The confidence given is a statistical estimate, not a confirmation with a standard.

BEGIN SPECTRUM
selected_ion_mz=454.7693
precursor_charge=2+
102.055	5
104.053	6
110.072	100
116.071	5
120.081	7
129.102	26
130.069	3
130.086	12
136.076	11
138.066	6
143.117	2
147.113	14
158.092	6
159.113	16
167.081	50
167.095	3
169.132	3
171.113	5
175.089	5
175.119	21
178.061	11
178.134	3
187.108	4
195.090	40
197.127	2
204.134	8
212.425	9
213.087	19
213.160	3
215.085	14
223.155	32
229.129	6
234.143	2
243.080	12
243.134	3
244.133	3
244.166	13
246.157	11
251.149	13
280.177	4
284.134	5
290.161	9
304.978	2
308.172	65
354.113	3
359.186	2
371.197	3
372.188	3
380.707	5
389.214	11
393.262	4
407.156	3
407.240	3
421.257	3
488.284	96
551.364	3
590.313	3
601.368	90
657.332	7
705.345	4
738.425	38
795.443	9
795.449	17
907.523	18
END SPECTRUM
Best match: IGHIVE(me)AR
Match confidence: highly likely, 90%
Molecular formula: C40H69N13O11 | Precursor error: +0.1 ppm | Share of listed intensity explained: 59% | Protein: Pyridoxal 5'-phosphate synthase subunit PdxS (pdxS, P37527) | Precursor neutral mass: 907.524 Da
Fragment assignments: 110.072 [H immonium], 143.117 [a2], 158.092 [y1-NH3], 171.113 [b2], 175.119 [y1], 213.160 [int IV], 223.155 [int HI-CO], 229.129 [y2-NH3], 243.134 [int VE(me)], 246.157 [y2], 251.149 [int HI], 280.177 [a3], 290.161 [b3-H2O], 308.172 [b3], 372.188 [y3-NH3], 389.214 [y3], 393.262 [a4], 407.240 [int GHIV], 421.257 [b4], 488.284 [y4], 601.368 [y5], 738.425 [y6], 795.449 [y7]

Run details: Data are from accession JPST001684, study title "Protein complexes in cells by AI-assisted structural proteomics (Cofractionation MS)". The sample originates from Bacillus subtilis subsp. subtilis str. 168. The protease used was trypsin. Acquired on Q Exactive.